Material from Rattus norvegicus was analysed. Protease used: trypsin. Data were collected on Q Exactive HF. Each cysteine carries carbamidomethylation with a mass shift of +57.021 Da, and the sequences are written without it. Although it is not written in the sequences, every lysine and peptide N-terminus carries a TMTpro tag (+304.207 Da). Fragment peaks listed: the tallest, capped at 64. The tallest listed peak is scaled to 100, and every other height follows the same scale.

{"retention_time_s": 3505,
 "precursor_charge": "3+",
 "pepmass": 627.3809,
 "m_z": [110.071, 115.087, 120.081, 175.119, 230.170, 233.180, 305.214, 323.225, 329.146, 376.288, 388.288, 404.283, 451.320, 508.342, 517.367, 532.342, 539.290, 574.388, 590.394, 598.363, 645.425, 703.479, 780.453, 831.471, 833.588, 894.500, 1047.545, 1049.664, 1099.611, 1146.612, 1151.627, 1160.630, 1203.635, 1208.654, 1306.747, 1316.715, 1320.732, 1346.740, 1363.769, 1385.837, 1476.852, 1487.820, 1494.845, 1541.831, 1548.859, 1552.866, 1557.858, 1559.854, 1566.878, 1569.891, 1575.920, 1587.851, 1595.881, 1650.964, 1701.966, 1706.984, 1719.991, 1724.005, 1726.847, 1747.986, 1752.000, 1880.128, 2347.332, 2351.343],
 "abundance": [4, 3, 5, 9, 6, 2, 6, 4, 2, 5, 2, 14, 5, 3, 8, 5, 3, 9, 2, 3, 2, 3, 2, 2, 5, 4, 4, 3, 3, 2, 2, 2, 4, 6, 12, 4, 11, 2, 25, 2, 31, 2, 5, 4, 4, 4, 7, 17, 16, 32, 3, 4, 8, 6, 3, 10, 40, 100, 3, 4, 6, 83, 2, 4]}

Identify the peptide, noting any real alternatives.
VLGPCSEILKR
How sure: 0.99

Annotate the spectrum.
mz,ion
175.119,y(1)
833.588,y(4)
1049.664,y(6)
1306.747,y(8)
1363.769,y(9)
1476.852,y(10)
404.283,b(1)
517.367,b(2)
574.388,b(3)
831.471,b(5)
1047.545,b(7)
1160.630,b(8)
590.394,y(2)-NH3
703.479,y(3)-NH3
1346.740,y(9)-NH3
376.288,a(1)
1880.128,parent
305.214,cleaved tag

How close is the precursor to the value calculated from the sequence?
The calculated m/z comes out at 627.3810, for an error of -0.1 ppm.